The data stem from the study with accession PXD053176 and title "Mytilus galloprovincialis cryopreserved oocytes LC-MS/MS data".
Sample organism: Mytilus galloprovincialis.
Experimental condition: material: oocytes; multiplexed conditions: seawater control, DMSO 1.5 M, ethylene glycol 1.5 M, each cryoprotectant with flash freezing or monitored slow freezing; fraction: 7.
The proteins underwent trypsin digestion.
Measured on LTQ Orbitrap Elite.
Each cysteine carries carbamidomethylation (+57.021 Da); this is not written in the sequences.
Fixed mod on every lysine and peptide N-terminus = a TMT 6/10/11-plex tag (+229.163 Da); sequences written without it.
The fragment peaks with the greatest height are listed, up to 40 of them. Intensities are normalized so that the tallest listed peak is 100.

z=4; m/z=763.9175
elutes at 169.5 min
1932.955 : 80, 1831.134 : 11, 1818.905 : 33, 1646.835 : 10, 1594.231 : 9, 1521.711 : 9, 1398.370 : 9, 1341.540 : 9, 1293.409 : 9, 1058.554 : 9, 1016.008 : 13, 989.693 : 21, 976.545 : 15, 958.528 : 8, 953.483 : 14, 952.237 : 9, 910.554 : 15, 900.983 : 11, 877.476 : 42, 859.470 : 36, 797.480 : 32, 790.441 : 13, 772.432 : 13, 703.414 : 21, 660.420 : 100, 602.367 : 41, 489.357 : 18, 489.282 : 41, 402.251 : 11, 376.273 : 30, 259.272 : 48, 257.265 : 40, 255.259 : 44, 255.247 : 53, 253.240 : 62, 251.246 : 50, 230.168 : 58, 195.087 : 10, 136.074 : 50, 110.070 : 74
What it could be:
1) TASLTSSVYLTLSENNPLIHGNLK and a sodium ion in place of a proton (+21.982 Da), position not fixed by the fragments - 0.90
Protein: VWFD domain-containing protein (MGAL_10B092382A, A0A8B6HNF8)
Position in protein: 1637-1660
Taxon: Mytilus galloprovincialis
Precursor neutral mass: 3051.641 Da
Peak assignments: 110.070 imm(H), 136.074 imm(Y), 195.087 HG internal, 230.168 whole tag, 376.273 y(1), 402.251 b(2), 489.282 b(3), 489.357 y(2), 602.367 b(4), 660.420 y(4), 703.414 b(5), 772.432 b(6)-18, 790.441 b(6), 797.480 y(5), 859.470 b(7)-18, 877.476 b(7), 900.983 y(14)^2, 910.554 y(6), 958.528 b(8)-18, 976.545 b(8), 1818.905 b(15), 1932.955 b(16)